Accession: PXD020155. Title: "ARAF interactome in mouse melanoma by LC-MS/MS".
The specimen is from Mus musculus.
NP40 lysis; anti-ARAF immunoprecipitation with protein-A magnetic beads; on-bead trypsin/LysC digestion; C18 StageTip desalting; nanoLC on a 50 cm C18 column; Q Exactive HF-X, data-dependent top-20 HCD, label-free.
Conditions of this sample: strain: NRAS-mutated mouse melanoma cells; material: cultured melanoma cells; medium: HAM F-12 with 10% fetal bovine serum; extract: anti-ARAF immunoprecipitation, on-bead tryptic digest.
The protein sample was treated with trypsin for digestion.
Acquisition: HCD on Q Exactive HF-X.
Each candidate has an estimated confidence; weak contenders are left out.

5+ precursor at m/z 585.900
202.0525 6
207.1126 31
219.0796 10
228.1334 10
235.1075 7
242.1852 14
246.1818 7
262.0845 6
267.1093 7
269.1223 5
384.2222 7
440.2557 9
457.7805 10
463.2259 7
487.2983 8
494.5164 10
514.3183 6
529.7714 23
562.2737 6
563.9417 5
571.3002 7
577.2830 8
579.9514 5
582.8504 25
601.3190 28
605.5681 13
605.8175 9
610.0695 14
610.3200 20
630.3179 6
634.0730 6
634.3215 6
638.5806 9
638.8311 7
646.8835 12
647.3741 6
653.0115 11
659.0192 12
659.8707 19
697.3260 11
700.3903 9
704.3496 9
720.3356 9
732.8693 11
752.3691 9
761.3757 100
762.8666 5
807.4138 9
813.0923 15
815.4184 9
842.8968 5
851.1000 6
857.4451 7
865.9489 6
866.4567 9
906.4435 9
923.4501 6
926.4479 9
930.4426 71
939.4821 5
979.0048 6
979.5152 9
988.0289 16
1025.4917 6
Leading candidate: unknown